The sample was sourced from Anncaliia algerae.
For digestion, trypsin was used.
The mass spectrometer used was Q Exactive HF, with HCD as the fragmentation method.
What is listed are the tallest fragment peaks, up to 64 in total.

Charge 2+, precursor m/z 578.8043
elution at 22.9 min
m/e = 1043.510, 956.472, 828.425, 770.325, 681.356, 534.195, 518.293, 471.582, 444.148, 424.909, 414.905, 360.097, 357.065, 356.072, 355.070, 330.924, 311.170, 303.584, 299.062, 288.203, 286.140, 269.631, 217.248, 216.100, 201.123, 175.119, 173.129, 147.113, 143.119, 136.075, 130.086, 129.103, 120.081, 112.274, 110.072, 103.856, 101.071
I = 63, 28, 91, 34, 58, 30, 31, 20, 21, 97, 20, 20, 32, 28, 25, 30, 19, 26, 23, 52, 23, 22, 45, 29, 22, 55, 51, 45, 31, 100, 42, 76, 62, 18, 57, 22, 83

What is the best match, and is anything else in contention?
ISQFYTEIR
Match confidence: 99%

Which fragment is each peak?
immonium Y = 136.075, y6 = 828.425, immonium Q = 101.071, y8 = 1043.510, immonium F = 120.081, y5 = 681.356, y1 = 175.119, y2 = 288.203, a2 = 173.129, y4 = 518.293, internal SQ = 216.100, b2 = 201.123, b3-H2O = 311.170

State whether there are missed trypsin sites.
It has none.